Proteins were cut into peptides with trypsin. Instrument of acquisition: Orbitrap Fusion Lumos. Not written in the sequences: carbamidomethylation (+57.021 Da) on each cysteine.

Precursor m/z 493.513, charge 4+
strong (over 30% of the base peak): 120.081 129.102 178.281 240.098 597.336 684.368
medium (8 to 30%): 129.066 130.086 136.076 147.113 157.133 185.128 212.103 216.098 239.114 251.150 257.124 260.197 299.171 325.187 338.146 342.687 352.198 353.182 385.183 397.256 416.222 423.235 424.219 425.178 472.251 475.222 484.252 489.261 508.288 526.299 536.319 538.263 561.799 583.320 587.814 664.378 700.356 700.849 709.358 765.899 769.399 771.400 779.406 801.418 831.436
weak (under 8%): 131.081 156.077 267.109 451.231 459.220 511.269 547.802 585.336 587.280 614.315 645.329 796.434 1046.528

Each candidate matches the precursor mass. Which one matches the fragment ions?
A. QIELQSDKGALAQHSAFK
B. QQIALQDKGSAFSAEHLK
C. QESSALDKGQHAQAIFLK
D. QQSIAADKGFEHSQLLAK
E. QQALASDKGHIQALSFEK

Select B (QQIALQDKGSAFSAEHLK).

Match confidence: 99%
Fragment assignments:
immonium F	120.081
y1-H2O	129.102
y1-NH3	130.086
y1	147.113
int. IA-CO	157.133
int. IA	185.128
int. GSA	216.098
b2-H2O	239.114
b2-NH3	240.098
int. HL	251.150
b2	257.124
y2	260.197
int. EH	267.109
y5^2	299.171
int. AEH	338.146
y6^2	342.687
b3-H2O	352.198
b3-NH3	353.182
y3	397.256
y7^2	416.222
b4-H2O	423.235
b4-NH3	424.219
int. SAEH	425.178
int. AEHL	451.231
parent-NH3^4	489.261
y4-H2O	508.288
y4	526.299
b5-H2O	536.319
b11-H2O^2	561.799
y11^2	587.814
y5	597.336
y12^2	645.329
b6-H2O	664.378
y6	684.368
y13-H2O^2	700.356
y13-NH3^2	700.849
y13^2	709.358
y14^2	765.899
b7-H2O	779.406
y15^2	801.418
y7	831.436
y10	1046.528